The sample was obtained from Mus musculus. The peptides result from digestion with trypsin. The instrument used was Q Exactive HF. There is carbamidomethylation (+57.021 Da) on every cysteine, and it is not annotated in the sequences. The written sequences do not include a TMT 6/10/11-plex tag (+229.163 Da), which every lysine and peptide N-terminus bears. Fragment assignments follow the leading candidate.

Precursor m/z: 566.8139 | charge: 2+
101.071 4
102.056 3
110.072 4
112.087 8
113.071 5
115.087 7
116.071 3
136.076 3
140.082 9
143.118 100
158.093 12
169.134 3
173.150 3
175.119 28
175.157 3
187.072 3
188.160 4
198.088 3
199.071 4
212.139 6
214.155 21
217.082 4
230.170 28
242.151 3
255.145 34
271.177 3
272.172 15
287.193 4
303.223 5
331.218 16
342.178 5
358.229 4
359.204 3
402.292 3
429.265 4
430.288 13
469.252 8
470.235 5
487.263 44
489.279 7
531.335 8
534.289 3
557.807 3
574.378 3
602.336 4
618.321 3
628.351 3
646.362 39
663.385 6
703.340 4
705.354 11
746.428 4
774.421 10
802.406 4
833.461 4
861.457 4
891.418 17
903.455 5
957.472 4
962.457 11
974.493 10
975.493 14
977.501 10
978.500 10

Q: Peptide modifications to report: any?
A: None.

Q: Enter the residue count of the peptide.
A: It has 8 residues.

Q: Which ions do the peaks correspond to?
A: 175.119 = y1 +R | 272.172 = y2 +P | 359.204 = y3 +S | 487.263 = y4 +Q | 703.340 = y6 +TD | 802.406 = y7 +V | 331.218 = b1 +T | 430.288 = b2 +V | 531.335 = b3 +T | 646.362 = b4 +D | 774.421 = b5 +Q | 861.457 = b6 +S | 158.093 = y1-NH3 | 255.145 = y2-NH3 | 342.178 = y3-NH3 | 469.252 = y4-H2O | 470.235 = y4-NH3 | 628.351 = b4-H2O | 303.223 = a1 | 402.292 = a2 | 746.428 = a5 | 833.461 = a6 | 557.807 = prec-H2O^2+ | 199.071 = TD-H2O internal | 217.082 = TD internal | 101.071 = immonium Q | 112.087 = immonium R-NH3 | 230.170 = tag ion

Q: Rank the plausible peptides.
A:
1. TVTDQSPR - 0.99

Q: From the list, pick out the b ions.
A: b1, b2, b3, b4, b5 and b6.

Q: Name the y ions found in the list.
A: y1, y2, y3, y4, y6 and y7.

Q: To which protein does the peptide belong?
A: Cartilage intermediate layer protein 2 (Cilp2, D3Z7H8), residues 1069 to 1076.